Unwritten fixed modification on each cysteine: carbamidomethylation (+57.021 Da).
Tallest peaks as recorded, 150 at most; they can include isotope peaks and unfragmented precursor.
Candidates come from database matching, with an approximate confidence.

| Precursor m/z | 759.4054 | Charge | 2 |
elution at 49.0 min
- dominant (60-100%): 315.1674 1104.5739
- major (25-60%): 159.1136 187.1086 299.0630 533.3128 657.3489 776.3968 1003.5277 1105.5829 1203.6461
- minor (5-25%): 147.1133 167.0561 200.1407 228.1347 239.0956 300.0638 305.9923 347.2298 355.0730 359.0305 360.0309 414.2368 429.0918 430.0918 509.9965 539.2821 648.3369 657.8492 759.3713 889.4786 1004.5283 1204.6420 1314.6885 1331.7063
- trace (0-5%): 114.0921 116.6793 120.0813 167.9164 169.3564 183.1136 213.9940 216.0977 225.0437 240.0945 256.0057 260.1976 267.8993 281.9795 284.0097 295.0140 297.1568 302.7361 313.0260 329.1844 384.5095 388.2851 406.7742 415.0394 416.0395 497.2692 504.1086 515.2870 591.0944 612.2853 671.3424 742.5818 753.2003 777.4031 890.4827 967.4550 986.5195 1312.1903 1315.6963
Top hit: SVQVTNIQDWSLK
Assignment confidence: very high
Molecular formula: C67H108N18O22
Explained intensity: 74%
Bonds covered: 11 of 12
Source protein: Nuclear factor interleukin-3-regulated protein (NFIL3, Q16649)
Species: Homo sapiens
Interpreted peaks:
147.1133,y1
159.1136,a2
187.1086,b2
200.1407,internal VQ-CO
216.0977,internal TN
228.1347,internal VQ
260.1976,y2
297.1568,b3-H2O
315.1674,b3
329.1844,internal QVT
347.2298,y3
414.2368,b4
497.2692,b5-H2O
515.2870,b5
533.3128,y4
648.3369,y5
657.3489,y11-H2O(2+)
657.8492,y11-H2O(2+) 13C
776.3968,y6
777.4031,y6 13C
889.4786,y7
890.4827,y7 13C
1003.5277,y8
1004.5283,y8 13C
1104.5739,y9
1105.5829,y9 13C
1203.6461,y10
1204.6420,y10 13C
1314.6885,y11-NH3
1315.6963,y11-NH3 13C
1331.7063,y11

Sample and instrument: organism=Homo sapiens. Fragmentation was carried out by HCD.